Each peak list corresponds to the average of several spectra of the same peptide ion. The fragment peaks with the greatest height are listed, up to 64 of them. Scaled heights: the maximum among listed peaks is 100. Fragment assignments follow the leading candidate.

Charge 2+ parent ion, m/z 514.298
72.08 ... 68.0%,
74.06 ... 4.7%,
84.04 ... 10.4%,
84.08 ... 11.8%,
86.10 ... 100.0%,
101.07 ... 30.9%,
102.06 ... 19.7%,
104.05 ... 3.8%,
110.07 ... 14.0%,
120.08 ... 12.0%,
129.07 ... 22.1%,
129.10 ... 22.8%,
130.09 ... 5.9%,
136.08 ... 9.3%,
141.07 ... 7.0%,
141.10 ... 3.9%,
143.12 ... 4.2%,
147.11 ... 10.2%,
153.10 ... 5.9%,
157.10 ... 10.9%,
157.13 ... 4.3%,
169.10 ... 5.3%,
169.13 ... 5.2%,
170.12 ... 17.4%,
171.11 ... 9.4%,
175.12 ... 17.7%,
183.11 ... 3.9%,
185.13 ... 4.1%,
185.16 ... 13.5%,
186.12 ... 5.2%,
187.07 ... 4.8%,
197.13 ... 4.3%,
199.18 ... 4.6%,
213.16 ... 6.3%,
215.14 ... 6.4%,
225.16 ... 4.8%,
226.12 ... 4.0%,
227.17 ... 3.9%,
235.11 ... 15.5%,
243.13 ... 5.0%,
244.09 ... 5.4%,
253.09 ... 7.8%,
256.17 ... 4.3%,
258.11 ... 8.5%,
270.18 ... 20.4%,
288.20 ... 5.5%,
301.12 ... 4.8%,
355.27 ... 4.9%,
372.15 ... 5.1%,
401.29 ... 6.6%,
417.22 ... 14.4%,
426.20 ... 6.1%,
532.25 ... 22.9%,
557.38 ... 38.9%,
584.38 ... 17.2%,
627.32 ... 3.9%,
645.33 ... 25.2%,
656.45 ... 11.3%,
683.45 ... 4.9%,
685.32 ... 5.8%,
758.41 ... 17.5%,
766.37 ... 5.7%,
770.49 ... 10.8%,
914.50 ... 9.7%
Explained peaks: 175.12 y1 +R; 288.20 y2 +L; 401.29 y3 +L; 557.38 y5 +GV; 656.45 y6 +V; 770.49 y7 +N; 129.07 b2 +AG; 258.11 b3 +E; 372.15 b4 +N; 101.07 a2; 129.10 int VG-CO; 157.10 int VG; 185.16 int VL-CO; 187.07 int GE; 199.18 int LL-CO; 213.16 int VL; 227.17 int LL; 244.09 int EN; 256.17 int VGV; 270.18 int GVL; 301.12 int GEN; 72.08 Imm-V; 84.04 Imm-E-H2O; 86.10 Imm-L/I; 102.06 Imm-E
Sequence: AGENVGVLLR
Estimated confidence: weak, 55%
Alternatives: LGVLLN(deam)NQR - very weak, 30%

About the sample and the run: Material from Escherichia coli was analysed. Fragmented by HCD.